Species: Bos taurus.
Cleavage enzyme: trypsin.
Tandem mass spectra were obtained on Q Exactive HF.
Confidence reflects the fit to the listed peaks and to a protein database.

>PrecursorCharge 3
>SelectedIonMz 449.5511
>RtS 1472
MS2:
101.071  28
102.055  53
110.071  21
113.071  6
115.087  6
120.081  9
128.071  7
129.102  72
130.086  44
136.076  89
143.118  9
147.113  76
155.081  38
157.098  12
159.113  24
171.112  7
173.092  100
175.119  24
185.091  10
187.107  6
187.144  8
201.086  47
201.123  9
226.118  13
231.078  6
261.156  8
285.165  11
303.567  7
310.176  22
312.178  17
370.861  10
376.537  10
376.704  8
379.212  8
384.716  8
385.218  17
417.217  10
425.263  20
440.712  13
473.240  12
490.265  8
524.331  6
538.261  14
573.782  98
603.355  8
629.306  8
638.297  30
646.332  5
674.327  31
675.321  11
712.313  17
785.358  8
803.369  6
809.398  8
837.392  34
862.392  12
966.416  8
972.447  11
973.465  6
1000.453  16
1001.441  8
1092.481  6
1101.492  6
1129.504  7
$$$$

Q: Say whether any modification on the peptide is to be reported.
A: No, none to report.

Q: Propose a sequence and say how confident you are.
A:
* AEAGRPYEYYK - 99%

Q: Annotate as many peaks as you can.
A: 147.113 y_1, 310.176 y_2, 473.240 y_3, 862.392 y_6, 538.261 y_8^2, 573.782 y_9^2, 638.297 y_10^2, 201.086 b_2, 129.102 y_1-H2O, 130.086 y_1-NH3, 629.306 y_10-H2O^2, 173.092 a_2, 285.165 int. AGR, 102.055 immonium E, 136.076 immonium Y